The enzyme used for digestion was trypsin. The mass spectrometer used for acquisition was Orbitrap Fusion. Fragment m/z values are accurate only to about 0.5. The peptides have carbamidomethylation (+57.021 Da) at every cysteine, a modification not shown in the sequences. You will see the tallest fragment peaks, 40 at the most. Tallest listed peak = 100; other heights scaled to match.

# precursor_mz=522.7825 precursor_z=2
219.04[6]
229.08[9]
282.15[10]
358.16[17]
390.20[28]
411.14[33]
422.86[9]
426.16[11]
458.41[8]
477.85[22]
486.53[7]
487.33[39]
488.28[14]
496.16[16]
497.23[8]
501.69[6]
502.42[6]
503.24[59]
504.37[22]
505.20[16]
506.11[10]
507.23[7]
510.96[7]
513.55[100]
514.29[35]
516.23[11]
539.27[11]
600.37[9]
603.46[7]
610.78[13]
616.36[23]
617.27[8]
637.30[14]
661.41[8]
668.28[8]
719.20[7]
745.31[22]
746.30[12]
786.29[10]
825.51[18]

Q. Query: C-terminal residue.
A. Lysine, written K.

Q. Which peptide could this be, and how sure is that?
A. EAVEILNEK (high)

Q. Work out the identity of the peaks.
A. 513.55 prec-H2O 2+; 503.24 y4; 411.14 b4-H2O; 390.20 y3; 616.36 y5; 745.31 y6; 504.37 y4 13C; 637.30 b6-H2O; 746.30 y6 13C; 282.15 b3-H2O; 422.86 y7 2+; 617.27 y5 13C; 458.41 y8 2+

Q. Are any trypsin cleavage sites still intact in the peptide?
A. Zero.

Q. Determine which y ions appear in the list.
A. y3, y4, y5, y6, y7 and y8.

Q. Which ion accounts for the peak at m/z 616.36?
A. m/z 616.36 is y5: the last 5 residues (ILNEK), charge 1+.